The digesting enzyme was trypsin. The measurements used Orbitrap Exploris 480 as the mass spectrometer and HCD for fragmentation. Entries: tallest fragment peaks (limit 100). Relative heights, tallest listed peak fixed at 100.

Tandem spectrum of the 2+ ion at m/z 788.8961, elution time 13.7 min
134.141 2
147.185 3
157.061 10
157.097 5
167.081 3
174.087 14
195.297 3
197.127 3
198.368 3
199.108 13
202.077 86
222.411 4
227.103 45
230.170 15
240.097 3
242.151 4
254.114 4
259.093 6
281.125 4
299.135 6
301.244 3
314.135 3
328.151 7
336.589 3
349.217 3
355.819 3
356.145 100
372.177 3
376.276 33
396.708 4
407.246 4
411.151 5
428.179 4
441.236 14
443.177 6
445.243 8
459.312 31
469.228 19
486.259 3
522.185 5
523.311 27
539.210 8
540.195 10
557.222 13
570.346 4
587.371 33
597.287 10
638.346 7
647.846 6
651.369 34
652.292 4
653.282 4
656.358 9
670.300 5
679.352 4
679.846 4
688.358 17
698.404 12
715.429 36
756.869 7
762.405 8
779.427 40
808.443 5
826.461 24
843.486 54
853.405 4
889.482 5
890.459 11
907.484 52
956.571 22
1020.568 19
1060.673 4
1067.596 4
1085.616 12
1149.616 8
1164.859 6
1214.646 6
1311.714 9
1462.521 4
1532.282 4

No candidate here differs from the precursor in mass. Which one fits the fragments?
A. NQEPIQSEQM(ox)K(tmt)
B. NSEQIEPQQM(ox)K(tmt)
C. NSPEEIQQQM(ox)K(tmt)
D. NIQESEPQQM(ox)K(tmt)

The answer is C.

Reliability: 0.99
Labelled peaks: 174.087: a2 | 230.170: cleaved tag | 281.125: b3-H2O | 299.135: b3 | 314.135: internal-SPE | 356.145: internal-PEE | 372.177: internal-EEI | 376.276: y1 | 411.151: b4-NH3 | 428.179: b4 | 443.177: internal-SPEE | 459.312: y2-CH4SO | 469.228: internal-PEEI | 523.311: y2 | 539.210: b5-H2O | 540.195: b5-NH3 | 557.222: b5 | 587.371: y3-CH4SO | 597.287: internal-PEEIQ | 651.369: y3 | 652.292: b6-H2O | 653.282: b6-NH3 | 656.358: y9-CH4SO²⁺ | 670.300: b6 | 679.352: y9-H2O²⁺ | 679.846: y9-NH3²⁺ | 688.358: y9²⁺ | 715.429: y4-CH4SO | 762.405: y4-NH3 | 779.427: y4 | 843.486: y5-CH4SO | 890.459: y5-NH3 | 907.484: y5 | 956.571: y6-CH4SO | 1020.568: y6 | 1085.616: y7-CH4SO | 1149.616: y7 | 1311.714: y9-CH4SO